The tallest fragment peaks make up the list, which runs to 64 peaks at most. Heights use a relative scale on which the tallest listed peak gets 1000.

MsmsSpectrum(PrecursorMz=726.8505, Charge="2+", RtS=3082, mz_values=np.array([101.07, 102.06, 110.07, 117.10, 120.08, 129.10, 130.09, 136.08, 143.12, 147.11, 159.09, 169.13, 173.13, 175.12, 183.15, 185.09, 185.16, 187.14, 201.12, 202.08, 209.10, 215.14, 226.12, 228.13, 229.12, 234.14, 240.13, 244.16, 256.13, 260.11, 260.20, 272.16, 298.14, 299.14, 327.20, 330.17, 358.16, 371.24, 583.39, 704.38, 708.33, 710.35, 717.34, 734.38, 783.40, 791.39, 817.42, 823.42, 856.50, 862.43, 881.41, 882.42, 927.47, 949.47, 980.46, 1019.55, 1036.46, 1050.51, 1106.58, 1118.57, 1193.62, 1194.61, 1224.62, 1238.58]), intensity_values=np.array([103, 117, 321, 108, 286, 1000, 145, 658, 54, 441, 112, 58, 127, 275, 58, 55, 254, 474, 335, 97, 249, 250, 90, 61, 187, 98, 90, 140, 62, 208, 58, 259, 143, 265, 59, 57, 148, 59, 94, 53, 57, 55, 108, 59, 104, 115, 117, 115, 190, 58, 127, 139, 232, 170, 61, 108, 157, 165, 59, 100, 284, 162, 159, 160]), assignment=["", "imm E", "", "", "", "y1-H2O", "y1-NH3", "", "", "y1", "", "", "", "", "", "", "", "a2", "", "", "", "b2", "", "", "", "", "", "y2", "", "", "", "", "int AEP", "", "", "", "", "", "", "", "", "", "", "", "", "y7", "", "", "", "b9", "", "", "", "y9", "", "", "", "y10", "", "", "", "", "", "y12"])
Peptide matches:
1. TLGMTSAISM[Oxidation]AEPK | very likely, 90%
Modified residues: oxidation on M10
Formula: C60H105N15O22S2
Source protein: Poly(A) polymerase (A0A7M7H6F6)
Position in protein: 24-37
Taxon: Nasonia vitripennis
Measured neutral mass: 1451.686 Da

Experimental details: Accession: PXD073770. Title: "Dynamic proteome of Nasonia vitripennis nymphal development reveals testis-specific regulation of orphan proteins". Source organism: Nasonia vitripennis. Proteolysis was carried out with trypsin. Mass spectrometer used: Q Exactive HF.